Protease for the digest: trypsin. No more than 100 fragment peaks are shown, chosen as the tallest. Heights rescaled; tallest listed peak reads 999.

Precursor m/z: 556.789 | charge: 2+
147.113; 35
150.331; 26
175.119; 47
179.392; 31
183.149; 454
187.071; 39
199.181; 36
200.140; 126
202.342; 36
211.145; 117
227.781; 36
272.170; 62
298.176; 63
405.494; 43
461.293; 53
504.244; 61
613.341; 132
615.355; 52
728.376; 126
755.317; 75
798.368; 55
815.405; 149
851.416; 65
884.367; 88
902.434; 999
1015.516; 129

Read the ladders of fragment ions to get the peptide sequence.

The precursor ion at m/z 556.789 carries charge 2+, so its neutral mass is 1111.563 Da.

y series | from C-terminus | start H2O + H+ (19.018):
y1 175.119: +156.101 = R
y2 272.170: +97.051 = P
y ion 613.341: +341.171 = a gap (residues unknown)
y ion 728.376: +115.035 = D
y ion 815.405: +87.029 = S
y ion 902.434: +87.029 = S
y ion 1015.516: +113.082 = L/I
From the final y ion to the whole peptide (MH+): 97.05 = P

Beginning at a proton (1.007), read the b ions from the N-terminus:
b2 211.145: +210.138 = a gap that fits L/I + P (order open)
b3 298.176: +87.031 = S

Reading, N- to C-terminus: PLSSD<341.171>PR (unresolved stretches are given as masses). Leu and Ile weigh the same, so both are written L.

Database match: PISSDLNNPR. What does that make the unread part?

LNN accounts for the 341.171 gap (calc. 341.170).
The whole peptide comes to 1111.562 Da, against 1111.563 measured.

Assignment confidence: 99%
Annotated peaks: 175.119 = y1 | 183.149 = a2 | 211.145 = b2 | 272.170 = y2 | 298.176 = b3 | 613.341 = y5 | 728.376 = y6 | 798.368 = y7-NH3 | 815.405 = y7 | 902.434 = y8 | 1015.516 = y9